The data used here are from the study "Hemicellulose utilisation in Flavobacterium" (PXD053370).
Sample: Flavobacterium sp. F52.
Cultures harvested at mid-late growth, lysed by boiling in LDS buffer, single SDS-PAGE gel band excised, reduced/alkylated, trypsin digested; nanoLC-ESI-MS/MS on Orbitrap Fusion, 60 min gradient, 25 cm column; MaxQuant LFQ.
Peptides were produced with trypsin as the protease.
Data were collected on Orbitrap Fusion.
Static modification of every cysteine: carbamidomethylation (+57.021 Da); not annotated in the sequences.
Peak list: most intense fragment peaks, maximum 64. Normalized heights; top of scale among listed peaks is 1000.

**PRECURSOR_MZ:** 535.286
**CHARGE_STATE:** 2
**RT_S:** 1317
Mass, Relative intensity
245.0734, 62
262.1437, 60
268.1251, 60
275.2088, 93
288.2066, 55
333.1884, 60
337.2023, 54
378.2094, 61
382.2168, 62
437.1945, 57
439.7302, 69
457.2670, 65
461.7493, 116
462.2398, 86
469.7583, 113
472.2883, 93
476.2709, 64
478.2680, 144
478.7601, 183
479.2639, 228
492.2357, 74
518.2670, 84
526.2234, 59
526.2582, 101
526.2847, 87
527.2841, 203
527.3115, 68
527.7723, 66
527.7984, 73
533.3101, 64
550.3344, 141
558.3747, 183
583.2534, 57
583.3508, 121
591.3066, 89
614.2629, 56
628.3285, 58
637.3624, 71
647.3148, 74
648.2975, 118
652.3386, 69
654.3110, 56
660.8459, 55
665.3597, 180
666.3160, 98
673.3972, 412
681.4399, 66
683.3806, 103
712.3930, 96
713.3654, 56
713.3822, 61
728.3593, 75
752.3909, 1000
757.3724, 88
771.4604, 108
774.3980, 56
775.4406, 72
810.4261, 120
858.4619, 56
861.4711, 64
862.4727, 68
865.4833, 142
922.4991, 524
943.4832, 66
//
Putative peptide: FGISDQFKK (secure)
Intensity explained: 36%
Cleavages seen: 8 of 8
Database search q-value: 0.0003
Protein: Peptidyl-tRNA hydrolase (pth, A0AAC9D0T5)
Position in protein: 165-173
Assignments: 275.2088 y2 | 333.1884 y5 2+ | 461.7493 y8 2+ | 462.2398 b8 2+ | 526.2847 prec-H2O 2+ | 533.3101 y4-NH3 | 550.3344 y4 | 648.2975 b6 | 665.3597 y5 | 752.3909 y6 | 865.4833 y7 | 922.4991 y8